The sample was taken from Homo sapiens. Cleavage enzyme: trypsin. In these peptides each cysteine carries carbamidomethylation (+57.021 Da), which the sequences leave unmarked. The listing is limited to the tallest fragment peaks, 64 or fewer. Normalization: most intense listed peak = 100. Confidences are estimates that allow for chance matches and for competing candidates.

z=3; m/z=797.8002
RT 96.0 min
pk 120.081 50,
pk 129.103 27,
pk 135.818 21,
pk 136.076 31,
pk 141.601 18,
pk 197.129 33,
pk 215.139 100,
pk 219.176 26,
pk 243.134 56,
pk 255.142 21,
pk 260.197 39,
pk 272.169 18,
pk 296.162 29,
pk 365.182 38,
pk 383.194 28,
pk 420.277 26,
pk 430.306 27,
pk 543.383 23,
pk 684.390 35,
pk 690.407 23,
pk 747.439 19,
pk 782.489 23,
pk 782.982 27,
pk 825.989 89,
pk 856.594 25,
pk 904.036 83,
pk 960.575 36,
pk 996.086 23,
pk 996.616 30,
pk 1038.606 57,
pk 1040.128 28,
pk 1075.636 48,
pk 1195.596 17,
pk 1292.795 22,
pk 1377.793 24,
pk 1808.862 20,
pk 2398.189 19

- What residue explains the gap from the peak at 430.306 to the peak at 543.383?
  The gap is 113.077, which matches leucine or isoleucine (L/I), residue mass 113.084.

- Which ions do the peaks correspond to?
  260.20 = y2 +LK | 430.31 = y4 +GL | 543.38 = y5 +L | 856.59 = y8 +TVI | 1292.80 = y12 | 690.41 = y13++ +S | 782.49 = y15++ +AL | 825.99 = y16++ +S | 904.04 = y17++ +K[Formyl] | 960.58 = y18++ +L | 996.09 = y19++ +A | 243.13 = b2 +EL | 129.10 = y1-H2O | 420.28 = y8-NH3++ | 296.16 = b3-H2O | 383.19 = b4-H2O | 215.14 = a2

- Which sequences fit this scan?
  {"ELASALK[Formyl]SALSGHLETVILGLLK": 0.90}

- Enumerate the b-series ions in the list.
  b2.

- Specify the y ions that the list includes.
  y2, y4, y5, y8, y12, y13, y15, y16, y17, y18 and y19.

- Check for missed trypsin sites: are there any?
  Zero.